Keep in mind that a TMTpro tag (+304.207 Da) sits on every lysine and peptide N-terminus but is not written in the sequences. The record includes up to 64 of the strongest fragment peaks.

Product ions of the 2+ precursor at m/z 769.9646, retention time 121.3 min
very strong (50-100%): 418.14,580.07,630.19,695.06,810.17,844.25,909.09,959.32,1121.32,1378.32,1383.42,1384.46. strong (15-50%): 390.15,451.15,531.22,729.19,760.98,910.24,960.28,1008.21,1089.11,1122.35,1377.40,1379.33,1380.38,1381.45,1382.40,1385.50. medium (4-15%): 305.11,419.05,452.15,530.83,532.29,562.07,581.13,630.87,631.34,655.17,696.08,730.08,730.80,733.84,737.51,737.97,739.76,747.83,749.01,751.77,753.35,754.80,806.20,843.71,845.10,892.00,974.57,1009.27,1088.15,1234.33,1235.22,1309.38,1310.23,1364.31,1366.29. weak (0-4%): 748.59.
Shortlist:
1. ILVVDDEK, probability 0.99
Elemental formula: C57[13C]14H121N11[15N]4O21
Theoretical neutral mass: 1537.9213 Da
Matched intensity: 66%
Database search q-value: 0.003
Observed mass: 1537.915 Da
Order not fixed by the main ion series: none
Peak identities:
y1	451.15
y2	580.07
y3	695.06
y4	810.17
y5	909.09
y6	1008.21
y7	1121.32
b1	418.14
b2	531.22
b3	630.19
b4	729.19
b5	844.25
b6	959.32
b7	1088.15
y2-H2O	562.07
a1	390.15
parent-H2O++	760.98
b1 13C	419.05
y1 13C	452.15
b2 13C	532.29
y2 13C	581.13
y3 13C	696.08
b4 13C	730.08
b5 13C	845.10
y5 13C	910.24
b6 13C	960.28
y6 13C	1009.27
y7 13C	1122.35

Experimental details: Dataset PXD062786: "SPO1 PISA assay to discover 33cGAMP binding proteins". Source organism: Bacillus phage SPO1. The sample: material: phage-infected cell lysate; extract: soluble protein after heat treatment (PISA); multiplexed conditions: buffer control, 3′3′-cGAMP 200 µM, 3′3′-cGG 200 µM; heat gradient 48–58 °C. The protease used was trypsin. MS2 spectra: CID, acquired on Orbitrap Eclipse. Fragments were measured at unit resolution, so match them within 0.5 m/z.